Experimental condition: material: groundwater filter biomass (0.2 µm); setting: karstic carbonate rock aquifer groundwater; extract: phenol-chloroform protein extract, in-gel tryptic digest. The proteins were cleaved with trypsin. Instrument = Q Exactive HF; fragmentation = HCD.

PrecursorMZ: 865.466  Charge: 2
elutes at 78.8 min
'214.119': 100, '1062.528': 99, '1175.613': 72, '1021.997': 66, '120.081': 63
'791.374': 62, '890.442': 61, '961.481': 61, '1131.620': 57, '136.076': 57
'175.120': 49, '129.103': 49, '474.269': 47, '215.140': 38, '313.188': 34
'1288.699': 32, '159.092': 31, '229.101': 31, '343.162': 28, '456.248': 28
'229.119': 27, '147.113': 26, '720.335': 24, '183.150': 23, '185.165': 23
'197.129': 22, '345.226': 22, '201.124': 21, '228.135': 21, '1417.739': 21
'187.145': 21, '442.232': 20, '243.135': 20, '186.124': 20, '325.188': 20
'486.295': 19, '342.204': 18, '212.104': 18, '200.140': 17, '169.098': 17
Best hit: VNVELLTAVAMDEGLR
Certainty: 0.99
Other possibilities: none
Mods: none; Molecular formula: C74H128N20O25S; Monoisotopic mass: 1728.9080 Da; Explained intensity: 64%; Residues whose order the peaks leave open: V1-N2, M11-D12, G14-L15
Ions assigned:
'214.119': 100 b2, '1062.528': 99 y10, '1175.613': 72 y11, '1021.997': 66 unassigned, '120.081': 63 unassigned
'791.374': 62 y7, '890.442': 61 y8, '961.481': 61 y9, '1131.620': 57 unassigned, '136.076': 57 unassigned
'175.120': 49 y1, '129.103': 49 unassigned, '474.269': 47 y4, '215.140': 38 LT internal, '313.188': 34 b3
'1288.699': 32 y12, '159.092': 31 unassigned, '229.101': 31 unassigned, '343.162': 28 NVE internal, '456.248': 28 NVEL internal
'229.119': 27 VE internal, '147.113': 26 unassigned, '720.335': 24 y6, '183.150': 23 unassigned, '185.165': 23 unassigned
'197.129': 22 LT-H2O internal, '345.226': 22 y3, '201.124': 21 VE-CO internal, '228.135': 21 unassigned, '1417.739': 21 y13
'187.145': 21 LT-CO internal, '442.232': 20 b4, '243.135': 20 EL internal, '186.124': 20 a2, '325.188': 20 unassigned
'486.295': 19 unassigned, '342.204': 18 VEL internal, '212.104': 18 unassigned, '200.140': 17 unassigned, '169.098': 17 unassigned